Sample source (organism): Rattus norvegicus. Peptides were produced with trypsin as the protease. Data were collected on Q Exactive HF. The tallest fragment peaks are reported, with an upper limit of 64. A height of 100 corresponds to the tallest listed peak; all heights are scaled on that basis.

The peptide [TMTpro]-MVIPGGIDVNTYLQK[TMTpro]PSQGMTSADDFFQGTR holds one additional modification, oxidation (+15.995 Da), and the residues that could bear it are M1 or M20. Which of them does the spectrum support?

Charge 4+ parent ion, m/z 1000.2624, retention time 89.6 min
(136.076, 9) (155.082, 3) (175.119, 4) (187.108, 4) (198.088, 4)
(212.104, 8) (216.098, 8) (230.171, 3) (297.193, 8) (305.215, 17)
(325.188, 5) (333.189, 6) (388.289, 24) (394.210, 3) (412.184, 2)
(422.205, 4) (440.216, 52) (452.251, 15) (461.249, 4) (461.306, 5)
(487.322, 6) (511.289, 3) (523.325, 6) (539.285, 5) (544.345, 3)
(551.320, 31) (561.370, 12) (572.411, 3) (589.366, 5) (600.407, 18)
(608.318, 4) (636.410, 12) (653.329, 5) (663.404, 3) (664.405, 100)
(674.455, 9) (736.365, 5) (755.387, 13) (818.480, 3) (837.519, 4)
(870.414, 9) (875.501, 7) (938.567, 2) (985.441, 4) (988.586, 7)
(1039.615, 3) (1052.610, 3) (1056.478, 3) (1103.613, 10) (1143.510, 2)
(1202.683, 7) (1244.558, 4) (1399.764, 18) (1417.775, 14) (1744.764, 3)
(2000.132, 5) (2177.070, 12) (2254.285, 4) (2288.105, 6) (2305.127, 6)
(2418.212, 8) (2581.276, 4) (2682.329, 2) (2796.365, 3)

The site is M1, and the peptide is written [TMTpro]-M[Oxidation]VIPGGIDVNTYLQK[TMTpro]PSQGMTSADDFFQGTR. Judged by b1 at 452.251, b2 at 551.320 and b3 at 664.405, the fit is to M1 and not to M20.

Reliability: 99%
Assigned peaks: 136.08: immonium Y | 155.08: int PG | 175.12: y1 | 198.09: int NT-H2O | 212.10: int PGG | 216.10: int NT | 305.22: whole tag | 325.19: int IPGG | 333.19: y3 | 440.22: int PGGID | 452.25: b1 | 461.25: y4 | 487.32: b2-CH4SO | 523.33: a2 | 539.29: int PGGIDV | 551.32: b2 | 561.37: int QK[TMTpro] | 600.41: b3-CH4SO | 608.32: y5 | 636.41: a3 | 664.41: b3 | 674.46: int LQK[TMTpro] | 755.39: y6 | 818.48: b5 | 837.52: int YLQK[TMTpro] | 870.41: y7 | 875.50: b6 | 985.44: y8 | 988.59: b7 | 1039.62: b8-CH4SO | 1056.48: y9 | 1103.61: b8 | 1143.51: y10 | 1202.68: b9 | 1244.56: y11 | 1399.76: b11-H2O | 1417.78: b11 | 1744.76: y16 | 2177.07: y17 | 2254.29: b15 | 2288.11: y18-NH3 | 2305.13: y18 | 2418.21: y19 | 2581.28: y20 | 2682.33: y21 | 2796.37: y22